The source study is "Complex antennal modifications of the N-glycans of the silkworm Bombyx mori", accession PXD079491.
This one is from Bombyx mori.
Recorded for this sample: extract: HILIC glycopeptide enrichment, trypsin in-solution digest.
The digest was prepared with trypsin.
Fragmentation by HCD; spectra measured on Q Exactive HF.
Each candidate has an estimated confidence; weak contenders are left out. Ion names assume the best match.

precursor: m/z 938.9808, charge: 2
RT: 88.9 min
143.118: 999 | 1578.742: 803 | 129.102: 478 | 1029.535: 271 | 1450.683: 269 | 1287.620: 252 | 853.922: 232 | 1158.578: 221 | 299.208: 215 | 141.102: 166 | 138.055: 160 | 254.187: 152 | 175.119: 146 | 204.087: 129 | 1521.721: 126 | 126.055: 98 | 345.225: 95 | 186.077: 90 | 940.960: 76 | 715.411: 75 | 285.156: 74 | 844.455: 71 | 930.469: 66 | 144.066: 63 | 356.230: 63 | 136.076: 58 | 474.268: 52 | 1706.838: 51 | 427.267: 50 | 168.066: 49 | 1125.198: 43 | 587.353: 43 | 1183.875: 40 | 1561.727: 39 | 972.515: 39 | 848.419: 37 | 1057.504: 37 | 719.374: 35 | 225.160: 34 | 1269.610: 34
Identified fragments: 136.08: imm. Y, 143.12: a1, 175.12: y1, 299.21: b2, 345.23: y3, 356.23: b3, 427.27: b4, 474.27: y4, 587.35: y5, 715.41: y6, 719.37: b6, 844.46: y7, 848.42: b7, 853.92: y15++, 930.47: prec-NH3++, 972.52: y8, 1029.54: y9, 1158.58: y10, 1269.61: y11-H2O, 1287.62: y11, 1450.68: y12, 1521.72: y13, 1561.73: y14-NH3, 1578.74: y14, 1706.84: y15
Call: (cam)-LKGAYEEGQEQLEAVR
Certainty: 85%
Mods: carbamidomethylation on the N-terminus
Calculated mass: 1875.9327 Da
Intensity explained: 72%
Cleavages seen: 14 of 15
Precursor neutral mass: 1875.947 Da